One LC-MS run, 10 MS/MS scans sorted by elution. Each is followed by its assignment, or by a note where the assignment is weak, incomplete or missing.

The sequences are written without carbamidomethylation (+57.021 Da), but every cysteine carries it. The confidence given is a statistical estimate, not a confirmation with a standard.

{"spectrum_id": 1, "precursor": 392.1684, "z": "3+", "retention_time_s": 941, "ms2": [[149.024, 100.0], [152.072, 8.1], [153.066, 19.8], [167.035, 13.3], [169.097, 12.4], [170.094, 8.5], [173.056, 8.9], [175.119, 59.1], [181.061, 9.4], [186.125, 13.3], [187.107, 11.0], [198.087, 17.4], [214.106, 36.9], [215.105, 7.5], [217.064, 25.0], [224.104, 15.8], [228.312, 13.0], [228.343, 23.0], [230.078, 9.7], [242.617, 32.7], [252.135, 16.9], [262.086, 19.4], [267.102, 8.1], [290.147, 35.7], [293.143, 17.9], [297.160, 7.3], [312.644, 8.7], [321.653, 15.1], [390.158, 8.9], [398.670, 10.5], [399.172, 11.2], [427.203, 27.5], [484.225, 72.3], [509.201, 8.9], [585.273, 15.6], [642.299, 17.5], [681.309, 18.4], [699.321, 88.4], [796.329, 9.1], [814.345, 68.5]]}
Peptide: M[+15.9949]NVDGGTGHDR
Probability correct: 98%
Observed mass: 1173.483 Da
Explained peaks: 175.119 is y1+ | 290.147 is y2+ | 427.203 is y3+ | 214.106 is y3++ | 484.225 is y4+ | 242.617 is y4++ | 585.273 is y5+ | 293.143 is y5++ | 642.299 is y6+ | 321.653 is y6++ | 699.321 is y7+ | 814.345 is y8+ | 262.086 is b2+ | 312.644 is y6-H2O++ | 681.309 is y7-H2O+ | 796.329 is y8-H2O+ | 398.670 is y8-H2O++ | 198.087 is b2-CH4SO+ | 173.056 is int. DG | 187.107 is int. VD-CO | 215.105 is int. VD | 230.078 is int. DGG

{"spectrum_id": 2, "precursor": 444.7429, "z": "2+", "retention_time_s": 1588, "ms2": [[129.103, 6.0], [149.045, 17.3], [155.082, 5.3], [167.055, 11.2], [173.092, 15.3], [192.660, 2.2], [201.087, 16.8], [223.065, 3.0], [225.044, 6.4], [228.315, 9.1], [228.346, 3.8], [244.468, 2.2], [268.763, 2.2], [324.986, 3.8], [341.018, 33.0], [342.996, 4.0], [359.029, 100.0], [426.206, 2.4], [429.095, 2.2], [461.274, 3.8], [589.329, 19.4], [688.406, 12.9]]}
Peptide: AEVGASNLK
Probability correct: 80%
Other possibilities: something unlisted 20%
Observed mass: 887.471 Da
Explained peaks: 461.274 is y4+ | 589.329 is y6+ | 688.406 is y7+ | 201.087 is b2+ | 129.103 is y1-H2O+ | 173.092 is a2+

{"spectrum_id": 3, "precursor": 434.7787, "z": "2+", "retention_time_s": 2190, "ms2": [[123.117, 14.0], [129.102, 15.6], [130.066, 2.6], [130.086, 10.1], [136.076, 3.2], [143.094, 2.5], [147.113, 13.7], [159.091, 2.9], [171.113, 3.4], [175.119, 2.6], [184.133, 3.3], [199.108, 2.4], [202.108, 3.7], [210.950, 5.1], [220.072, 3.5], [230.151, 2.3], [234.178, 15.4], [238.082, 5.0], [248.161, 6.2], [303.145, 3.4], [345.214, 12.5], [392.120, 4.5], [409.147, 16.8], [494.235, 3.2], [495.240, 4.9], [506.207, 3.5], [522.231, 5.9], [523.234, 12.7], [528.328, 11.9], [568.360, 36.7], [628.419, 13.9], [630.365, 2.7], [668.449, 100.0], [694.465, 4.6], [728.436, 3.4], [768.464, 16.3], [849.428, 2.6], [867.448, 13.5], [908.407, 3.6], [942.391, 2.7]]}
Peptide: no peptide assigned
Observed mass: 867.543 Da

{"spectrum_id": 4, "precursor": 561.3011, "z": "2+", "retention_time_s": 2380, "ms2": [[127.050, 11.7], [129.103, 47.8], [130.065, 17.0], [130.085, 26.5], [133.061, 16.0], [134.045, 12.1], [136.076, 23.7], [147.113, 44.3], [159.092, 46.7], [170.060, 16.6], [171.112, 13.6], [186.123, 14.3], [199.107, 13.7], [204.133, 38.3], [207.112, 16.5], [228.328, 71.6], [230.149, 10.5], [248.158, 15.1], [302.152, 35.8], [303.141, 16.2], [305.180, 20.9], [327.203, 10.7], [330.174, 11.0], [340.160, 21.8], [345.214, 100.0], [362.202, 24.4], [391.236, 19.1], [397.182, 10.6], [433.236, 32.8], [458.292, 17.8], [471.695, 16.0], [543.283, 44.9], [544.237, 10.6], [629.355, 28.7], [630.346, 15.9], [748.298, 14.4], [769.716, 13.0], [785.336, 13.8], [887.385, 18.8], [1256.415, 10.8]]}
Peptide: no reliable match
Observed mass: 1120.588 Da

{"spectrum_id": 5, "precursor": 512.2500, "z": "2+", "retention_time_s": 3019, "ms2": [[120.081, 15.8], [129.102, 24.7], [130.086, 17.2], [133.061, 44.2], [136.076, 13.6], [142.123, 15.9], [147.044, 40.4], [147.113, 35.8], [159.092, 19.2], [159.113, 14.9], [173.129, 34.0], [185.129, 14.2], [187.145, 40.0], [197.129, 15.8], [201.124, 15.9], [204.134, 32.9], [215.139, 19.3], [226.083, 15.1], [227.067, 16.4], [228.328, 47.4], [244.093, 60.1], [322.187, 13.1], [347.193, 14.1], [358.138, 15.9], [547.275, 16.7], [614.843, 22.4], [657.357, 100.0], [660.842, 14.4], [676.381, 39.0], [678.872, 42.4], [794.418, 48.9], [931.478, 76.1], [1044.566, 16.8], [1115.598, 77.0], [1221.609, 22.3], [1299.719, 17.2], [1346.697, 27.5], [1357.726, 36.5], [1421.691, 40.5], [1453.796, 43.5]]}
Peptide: TLFGPSGCGK
Probability correct: 60%
Other possibilities: something unlisted 40%
Observed mass: 1022.485 Da
Explained peaks: 147.113 is y1+ | 204.134 is y2+ | 215.139 is b2+ | 129.102 is y1-H2O+ | 130.086 is y1-NH3+ | 197.129 is b2-H2O+ | 187.145 is a2+ | 120.081 is imm. F

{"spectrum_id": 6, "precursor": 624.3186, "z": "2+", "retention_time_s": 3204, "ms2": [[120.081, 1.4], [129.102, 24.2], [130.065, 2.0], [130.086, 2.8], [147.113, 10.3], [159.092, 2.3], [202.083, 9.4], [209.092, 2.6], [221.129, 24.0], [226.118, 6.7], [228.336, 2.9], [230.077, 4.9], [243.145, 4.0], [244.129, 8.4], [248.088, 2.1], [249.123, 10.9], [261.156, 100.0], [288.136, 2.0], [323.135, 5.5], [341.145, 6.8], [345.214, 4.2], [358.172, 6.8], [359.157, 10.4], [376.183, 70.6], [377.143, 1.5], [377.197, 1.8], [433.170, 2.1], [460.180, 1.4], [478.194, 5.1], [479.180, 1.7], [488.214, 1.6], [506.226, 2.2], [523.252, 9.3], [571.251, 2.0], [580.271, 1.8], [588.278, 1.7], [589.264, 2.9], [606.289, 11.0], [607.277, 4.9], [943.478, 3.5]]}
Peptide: VSGLLVCDEAGK
Probability correct: 25%
Other possibilities: something unlisted 75%
Observed mass: 1246.623 Da
Explained peaks: 147.113 is y1+ | 244.129 is b3+ | 129.102 is y1-H2O+ | 130.086 is y1-NH3+ | 226.118 is b3-H2O+

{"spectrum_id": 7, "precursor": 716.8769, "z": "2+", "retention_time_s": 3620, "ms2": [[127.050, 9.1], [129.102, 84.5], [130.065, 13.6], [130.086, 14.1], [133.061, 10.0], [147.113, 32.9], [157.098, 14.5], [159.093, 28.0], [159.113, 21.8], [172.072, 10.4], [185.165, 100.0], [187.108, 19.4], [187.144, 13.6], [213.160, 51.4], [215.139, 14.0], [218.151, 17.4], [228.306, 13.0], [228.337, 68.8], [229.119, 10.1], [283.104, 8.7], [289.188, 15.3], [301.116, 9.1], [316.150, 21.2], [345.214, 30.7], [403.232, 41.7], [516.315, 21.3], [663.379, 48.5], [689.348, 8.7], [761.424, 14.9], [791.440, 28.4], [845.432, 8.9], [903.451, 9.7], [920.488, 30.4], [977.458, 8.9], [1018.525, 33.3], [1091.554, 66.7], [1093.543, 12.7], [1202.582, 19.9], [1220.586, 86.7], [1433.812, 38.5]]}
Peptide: none found
Observed mass: 1431.739 Da

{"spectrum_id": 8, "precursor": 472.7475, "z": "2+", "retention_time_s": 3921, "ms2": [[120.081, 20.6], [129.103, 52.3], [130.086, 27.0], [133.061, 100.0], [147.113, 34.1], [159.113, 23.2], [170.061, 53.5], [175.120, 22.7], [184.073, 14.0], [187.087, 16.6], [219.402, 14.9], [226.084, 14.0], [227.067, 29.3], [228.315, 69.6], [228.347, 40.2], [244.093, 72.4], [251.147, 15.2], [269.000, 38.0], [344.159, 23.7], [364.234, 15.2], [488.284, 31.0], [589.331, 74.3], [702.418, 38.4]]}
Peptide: unassigned
Observed mass: 943.480 Da

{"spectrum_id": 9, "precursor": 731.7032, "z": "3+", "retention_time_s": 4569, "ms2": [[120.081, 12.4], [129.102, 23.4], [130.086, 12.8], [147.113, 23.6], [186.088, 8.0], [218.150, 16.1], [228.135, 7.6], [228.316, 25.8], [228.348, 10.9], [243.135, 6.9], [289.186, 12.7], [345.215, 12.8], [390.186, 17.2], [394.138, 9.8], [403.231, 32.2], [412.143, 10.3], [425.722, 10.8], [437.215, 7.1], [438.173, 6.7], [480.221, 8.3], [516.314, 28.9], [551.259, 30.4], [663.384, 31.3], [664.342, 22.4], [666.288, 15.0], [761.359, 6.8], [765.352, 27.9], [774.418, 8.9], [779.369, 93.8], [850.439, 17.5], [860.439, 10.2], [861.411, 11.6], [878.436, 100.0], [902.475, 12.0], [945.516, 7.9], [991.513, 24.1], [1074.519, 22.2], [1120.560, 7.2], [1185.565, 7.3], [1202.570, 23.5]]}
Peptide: no peptide assigned
Observed mass: 2192.088 Da

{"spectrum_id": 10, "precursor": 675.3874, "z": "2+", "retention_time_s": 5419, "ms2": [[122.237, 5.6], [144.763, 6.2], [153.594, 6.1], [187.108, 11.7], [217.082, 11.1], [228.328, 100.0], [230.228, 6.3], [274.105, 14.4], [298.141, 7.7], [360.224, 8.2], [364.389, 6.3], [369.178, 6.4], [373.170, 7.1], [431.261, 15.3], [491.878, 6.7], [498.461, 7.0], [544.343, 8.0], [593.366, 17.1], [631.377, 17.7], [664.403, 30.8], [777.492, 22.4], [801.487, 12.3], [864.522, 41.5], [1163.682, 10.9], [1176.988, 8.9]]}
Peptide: EKDLIKYAELK
Probability correct: 40%
Other possibilities: something unlisted 60%
Observed mass: 1348.760 Da
Explained peaks: 864.522 is y7+ | 373.170 is b3+

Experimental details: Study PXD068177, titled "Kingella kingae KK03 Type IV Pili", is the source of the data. The biological source of the sample is Kingella kingae PYKK081. Pili sheared from plate-grown bacteria, ultracentrifuged and ammonium sulfate precipitated; PreOmics iST in-solution LysC/trypsin digestion; nano UPLC on Orbitrap Exploris 480, data-dependent acquisition; MaxQuant search. Peptides were generated by digestion with trypsin. The spectra were recorded on Orbitrap Exploris 480.